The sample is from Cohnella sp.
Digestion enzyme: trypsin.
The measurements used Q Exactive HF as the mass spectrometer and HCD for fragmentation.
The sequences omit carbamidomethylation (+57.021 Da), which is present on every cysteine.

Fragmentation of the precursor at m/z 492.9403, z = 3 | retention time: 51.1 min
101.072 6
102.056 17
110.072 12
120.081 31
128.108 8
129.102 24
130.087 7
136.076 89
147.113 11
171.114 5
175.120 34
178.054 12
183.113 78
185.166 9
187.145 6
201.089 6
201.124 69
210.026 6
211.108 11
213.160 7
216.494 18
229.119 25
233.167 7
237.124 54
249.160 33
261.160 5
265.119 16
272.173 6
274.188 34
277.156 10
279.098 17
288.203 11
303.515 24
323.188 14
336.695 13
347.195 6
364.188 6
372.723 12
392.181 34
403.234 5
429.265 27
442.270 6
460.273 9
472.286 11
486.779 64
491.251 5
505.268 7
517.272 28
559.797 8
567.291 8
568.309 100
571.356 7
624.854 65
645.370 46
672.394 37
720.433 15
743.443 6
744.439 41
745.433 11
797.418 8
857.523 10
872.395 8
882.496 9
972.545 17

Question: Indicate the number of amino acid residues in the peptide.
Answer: The peptide has 12 residues.

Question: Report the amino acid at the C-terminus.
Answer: R, arginine.

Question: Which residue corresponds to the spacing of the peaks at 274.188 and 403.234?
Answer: The residue matching the gap of 129.046 is glutamate (E), residue mass 129.043.

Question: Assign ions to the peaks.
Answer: y1 +R (175.120) | y2 +V (274.188) | y3 +E (403.234) | y4 +N (517.272) | y5 +K (645.370) | y5++ (323.188) | y6 +V (744.439) | y6++ (372.723) | y7 +I (857.523) | y7++ (429.265) | y8 +D (972.545) | y8++ (486.779) | y9++ +Y (568.309) | y10++ +L (624.854) | b2 +EV (229.119) | b4 +LY (505.268) | y9-NH3++ (559.797) | b2-H2O (211.108) | a1 (102.056) | a2 (201.124) | int(VL-CO) (185.166) | int(VL) (213.160) | int(LY-CO) (249.160) | int(LY) (277.156) | int(YD) (279.098) | int(LYD) (392.181) | int(VLYD) (491.251) | immonium Y (136.076)

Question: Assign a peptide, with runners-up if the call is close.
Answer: EVLYDIVKNEVR (prob. 99%)

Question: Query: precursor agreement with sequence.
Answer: The theoretical value, m/z 492.9401, yields a relative error of +0.5 ppm.

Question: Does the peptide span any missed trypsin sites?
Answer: The sequence shows 1: after K8.

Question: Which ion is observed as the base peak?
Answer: The peak at m/z 568.309 is the ion y9++, which here means the last 9 residues (YDIVKNEVR), charge 2+.